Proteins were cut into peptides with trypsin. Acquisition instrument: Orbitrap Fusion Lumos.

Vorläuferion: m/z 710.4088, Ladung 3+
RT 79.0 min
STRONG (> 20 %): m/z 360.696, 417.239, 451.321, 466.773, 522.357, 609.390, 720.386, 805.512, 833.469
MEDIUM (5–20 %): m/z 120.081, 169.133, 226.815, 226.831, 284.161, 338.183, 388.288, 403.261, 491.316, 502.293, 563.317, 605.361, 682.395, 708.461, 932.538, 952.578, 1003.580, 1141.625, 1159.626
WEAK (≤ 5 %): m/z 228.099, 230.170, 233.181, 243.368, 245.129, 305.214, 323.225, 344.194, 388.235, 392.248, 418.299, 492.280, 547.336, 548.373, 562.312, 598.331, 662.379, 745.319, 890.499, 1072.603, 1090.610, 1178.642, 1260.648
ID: [TMTpro]-SVNDLVASSFPVSAK[TMTpro] - 0.99
Mods: a TMTpro tag on the N-terminus and a TMTpro tag on K15
Elemental formula: C83[13C]14H159N19[15N]4O29
Theoretical neutral mass: 2128.2025 Da
Precursor mass error: +1.0 ppm
Bond coverage: 14 of 14
Observed mass: 2128.205 Da
Cleavage: one end was not made by the enzyme
Order not shown by the fragments: none
Fragment ions:
120.081: immonium F
245.129: int(FP)
284.161: int(PVS)
305.214: cleaved tag
392.248: b1
403.261: y5(2+)
451.321: y1
491.316: b2
522.357: y2
605.361: b3
609.390: y3
708.461: y4
720.386: b4
805.512: y5
833.469: b5
932.538: b6
952.578: y6
1003.580: b7
1072.603: b8-H2O
1090.610: b8
1159.626: b9-H2O